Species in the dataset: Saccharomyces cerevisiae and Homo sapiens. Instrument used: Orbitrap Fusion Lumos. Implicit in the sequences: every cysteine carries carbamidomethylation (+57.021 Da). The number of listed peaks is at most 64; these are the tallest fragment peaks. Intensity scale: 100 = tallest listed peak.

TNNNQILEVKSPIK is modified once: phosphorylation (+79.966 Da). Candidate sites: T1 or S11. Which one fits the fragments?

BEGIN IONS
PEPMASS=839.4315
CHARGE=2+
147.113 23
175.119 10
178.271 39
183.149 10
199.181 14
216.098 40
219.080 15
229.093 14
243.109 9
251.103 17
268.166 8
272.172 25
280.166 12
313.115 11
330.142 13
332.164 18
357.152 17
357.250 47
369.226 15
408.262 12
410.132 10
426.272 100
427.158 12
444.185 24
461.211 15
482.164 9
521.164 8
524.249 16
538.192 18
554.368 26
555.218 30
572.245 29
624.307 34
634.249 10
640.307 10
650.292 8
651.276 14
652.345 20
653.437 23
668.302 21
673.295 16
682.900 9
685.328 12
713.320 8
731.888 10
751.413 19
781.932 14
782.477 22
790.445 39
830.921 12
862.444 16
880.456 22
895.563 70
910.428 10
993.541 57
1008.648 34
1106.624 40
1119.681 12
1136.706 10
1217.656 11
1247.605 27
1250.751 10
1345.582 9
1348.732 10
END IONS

site: S11 | peptide: TNNNQILEVKS(ph)PIK. ion(s): b2 at 216.098, y8 at 993.541 and y9 at 1106.624 | fits: S11 | does not fit: T1.

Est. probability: 0.99
Assignments: 147.113 = y1, 216.098 = b2, 229.093 = int(NN), 243.109 = int(NQ), 313.115 = b3-NH3, 330.142 = b3, 357.152 = int(NNQ), 357.250 = y3, 426.272 = y4-H3PO4, 427.158 = b4-NH3, 444.185 = b4, 524.249 = y4, 554.368 = y5-H3PO4, 555.218 = b5-NH3, 572.245 = b5, 652.345 = y5, 653.437 = y6-H3PO4, 668.302 = b6-NH3, 682.900 = y12-H3PO4^2+, 685.328 = b6, 731.888 = y12^2+, 751.413 = y6, 782.477 = y7-H3PO4, 790.445 = p-H3PO4^2+, 830.921 = p-NH3^2+, 862.444 = y7-H2O, 880.456 = y7, 895.563 = y8-H3PO4, 910.428 = b8-NH3, 993.541 = y8, 1008.648 = y9-H3PO4, 1106.624 = y9, 1136.706 = y10-H3PO4, 1217.656 = y10-NH3, 1250.751 = y11-H3PO4, 1348.732 = y11